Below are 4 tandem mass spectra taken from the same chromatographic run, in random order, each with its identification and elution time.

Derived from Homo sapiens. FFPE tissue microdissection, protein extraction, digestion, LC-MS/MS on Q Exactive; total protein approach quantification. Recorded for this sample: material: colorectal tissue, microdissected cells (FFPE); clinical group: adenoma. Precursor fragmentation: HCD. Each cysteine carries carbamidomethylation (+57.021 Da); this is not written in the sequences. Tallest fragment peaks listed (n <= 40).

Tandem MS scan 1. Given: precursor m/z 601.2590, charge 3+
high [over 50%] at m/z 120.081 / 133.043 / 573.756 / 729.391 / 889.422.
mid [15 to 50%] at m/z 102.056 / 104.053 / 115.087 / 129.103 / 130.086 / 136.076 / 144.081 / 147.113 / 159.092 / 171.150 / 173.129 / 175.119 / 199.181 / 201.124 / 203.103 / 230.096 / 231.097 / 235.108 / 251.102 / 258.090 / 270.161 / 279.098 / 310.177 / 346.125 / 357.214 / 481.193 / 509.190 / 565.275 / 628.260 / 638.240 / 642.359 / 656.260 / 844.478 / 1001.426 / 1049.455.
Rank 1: TEDYFPCCSERPQL [99%]
Peak annotations: 357.214: y3; 642.359: y5; 729.391: y6; 889.422: y7; 1049.455: y8; 573.756: y9++; 231.097: b2; 346.125: b3; 509.190: b4; 656.260: b5; 203.103: a2; 481.193: a4; 628.260: a5; 230.096: internal PC-CO; 251.102: internal DY-CO; 258.090: internal PC; 279.098: internal DY; 102.056: immonium E; 120.081: immonium F; 133.043: immonium C(cam); 136.076: immonium Y
Elution time: 125.8 minutes

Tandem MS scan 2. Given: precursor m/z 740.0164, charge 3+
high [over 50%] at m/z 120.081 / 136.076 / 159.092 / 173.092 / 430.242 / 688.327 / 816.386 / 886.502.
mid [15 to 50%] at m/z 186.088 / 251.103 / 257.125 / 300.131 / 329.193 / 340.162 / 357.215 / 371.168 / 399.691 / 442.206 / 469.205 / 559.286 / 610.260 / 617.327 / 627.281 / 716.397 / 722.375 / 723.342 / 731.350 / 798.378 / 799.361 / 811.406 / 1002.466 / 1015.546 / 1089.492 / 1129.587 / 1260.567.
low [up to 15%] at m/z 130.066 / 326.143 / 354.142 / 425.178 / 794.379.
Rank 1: GGGQAANALAFGNSWQEETRPG [99%]
Peak annotations: 173.092: y2; 329.193: y3; 430.242: y4; 559.286: y5; 688.327: y6; 816.386: y7; 1002.466: y8; 1089.492: y9; 1260.567: y11; 300.131: b4; 371.168: b5; 442.206: b6; 627.281: b8; 811.406: b10; 798.378: y7-H2O; 799.361: y7-NH3; 399.691: y7-H2O++; 354.142: b5-NH3; 425.178: b6-NH3; 610.260: b8-NH3; 723.342: b9-NH3; 794.379: b10-NH3; 186.088: internal GQ; 257.125: internal GQA; 120.081: immonium F; 159.092: immonium W
Elution time: 137.8 minutes

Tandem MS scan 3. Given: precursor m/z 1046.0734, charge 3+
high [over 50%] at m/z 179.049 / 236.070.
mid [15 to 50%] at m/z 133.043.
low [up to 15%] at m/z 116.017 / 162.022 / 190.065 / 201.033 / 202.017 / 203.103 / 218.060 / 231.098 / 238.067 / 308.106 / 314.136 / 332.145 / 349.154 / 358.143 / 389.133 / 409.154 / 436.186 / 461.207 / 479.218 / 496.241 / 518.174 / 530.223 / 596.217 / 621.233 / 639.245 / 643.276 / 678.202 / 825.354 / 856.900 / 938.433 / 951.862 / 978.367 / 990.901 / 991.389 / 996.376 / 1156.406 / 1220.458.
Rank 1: TETFCPMECPPNSHYELCADTCSLGC [99%]
Peak annotations: 179.049: y1; 236.070: y2; 349.154: y3; 436.186: y4; 596.217: y5; 231.098: b2; 332.145: b3; 479.218: b4; 639.245: b5; 996.376: b8; 1156.406: b9; 218.060: y2-H2O; 314.136: b3-H2O; 461.207: b4-H2O; 621.233: b5-H2O; 978.367: b8-H2O; 203.103: a2; 308.106: internal FC; 358.143: internal PME; 389.133: internal CPM; 409.154: internal TFC; 518.174: internal CPME; 133.043: immonium C(cam)
Elution time: 157.9 minutes

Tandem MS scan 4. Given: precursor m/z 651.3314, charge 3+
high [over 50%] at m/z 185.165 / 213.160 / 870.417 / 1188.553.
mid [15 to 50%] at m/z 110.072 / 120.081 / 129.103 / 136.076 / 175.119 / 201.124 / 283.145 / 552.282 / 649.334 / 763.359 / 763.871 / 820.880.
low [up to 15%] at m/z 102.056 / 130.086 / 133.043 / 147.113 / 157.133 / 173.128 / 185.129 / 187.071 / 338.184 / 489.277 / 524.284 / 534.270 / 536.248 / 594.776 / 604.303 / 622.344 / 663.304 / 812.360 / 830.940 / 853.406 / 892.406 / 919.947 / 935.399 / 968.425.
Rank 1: IVVDLSHPGVSEDDQVSR [99%]
Peak annotations: 175.119: y1; 489.277: y4; 604.303: y5; 935.399: y8; 1188.553: y11; 594.776: y11++; 663.304: y12++; 763.359: y14++; 820.880: y15++; 870.417: y16++; 919.947: y17++; 213.160: b2; 812.360: y15-NH3++; 185.165: a2; 173.128: internal LS-CO; 201.124: internal LS; 338.184: internal LSH; 102.056: immonium E; 110.072: immonium H
Elution time: 112.5 minutes